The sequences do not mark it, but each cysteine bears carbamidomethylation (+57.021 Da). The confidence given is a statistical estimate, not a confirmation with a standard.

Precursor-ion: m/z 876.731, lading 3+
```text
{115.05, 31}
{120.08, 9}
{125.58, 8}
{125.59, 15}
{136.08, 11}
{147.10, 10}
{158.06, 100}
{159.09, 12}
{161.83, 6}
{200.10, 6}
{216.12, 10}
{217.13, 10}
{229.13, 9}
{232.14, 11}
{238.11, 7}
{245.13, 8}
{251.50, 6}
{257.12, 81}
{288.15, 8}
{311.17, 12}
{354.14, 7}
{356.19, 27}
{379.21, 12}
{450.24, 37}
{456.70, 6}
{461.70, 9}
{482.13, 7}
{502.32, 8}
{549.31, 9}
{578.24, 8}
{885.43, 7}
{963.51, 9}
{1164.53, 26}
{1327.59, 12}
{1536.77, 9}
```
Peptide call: (+43.01)-NVVDGQPFTNWYDNGSNQVAFGR (prob. 40%)
Ions assigned: F immonium = 120.08 | Y immonium = 136.08 | b1+ = 158.06 | W immonium = 159.09 | int PF-CO = 217.13 | a2+ = 229.13 | y2+ = 232.14 | int PF = 245.13 | b2+ = 257.12 | b3+ = 356.19 | y3+ = 379.21 | y4+ = 450.24 | y5+ = 549.31 | y11+ = 1164.53 | y12+ = 1327.59

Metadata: The study's record names Mycobacterium tuberculosis and Homo sapiens. Conditions of this sample: extract: FASP tryptic digest. Peptides were generated by digestion with trypsin. These are HCD spectra acquired on Q Exactive.